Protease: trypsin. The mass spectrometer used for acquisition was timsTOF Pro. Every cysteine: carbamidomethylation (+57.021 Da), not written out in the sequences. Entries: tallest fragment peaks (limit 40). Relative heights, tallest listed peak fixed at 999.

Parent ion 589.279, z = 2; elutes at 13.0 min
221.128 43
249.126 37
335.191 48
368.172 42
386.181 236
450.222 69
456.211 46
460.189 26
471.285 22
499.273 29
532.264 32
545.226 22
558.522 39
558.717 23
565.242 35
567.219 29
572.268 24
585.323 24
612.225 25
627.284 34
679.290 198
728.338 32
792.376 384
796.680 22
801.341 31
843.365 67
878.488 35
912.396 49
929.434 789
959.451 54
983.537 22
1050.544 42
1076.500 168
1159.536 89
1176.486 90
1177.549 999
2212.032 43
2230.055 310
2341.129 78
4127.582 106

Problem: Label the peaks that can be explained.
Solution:
* 335.191 = y3+
* 450.222 = y4+
* 565.242 = y5+
* 679.290 = y6+
* 792.376 = y7+
* 929.434 = y8+
* 1076.500 = y9+
* 249.126 = b2+
* 386.181 = b3+
* 499.273 = b4+
* 728.338 = b6+
* 843.365 = b7+
* 456.211 = y8-H2O++
* 368.172 = b3-H2O+
* 912.396 = b8-H2O+
* 221.128 = a2+
* 1177.549 = precursor+

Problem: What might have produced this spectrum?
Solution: TFHINDDSTK (0.99)

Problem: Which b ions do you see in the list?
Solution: b2, b3, b4, b6 and b7.

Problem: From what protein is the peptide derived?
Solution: Diacylglycerol kinase (EDS130_LOCUS1522, A0A813NBX1, Adineta ricciae), residues 476 to 485; number of other genes with the same peptide: 7.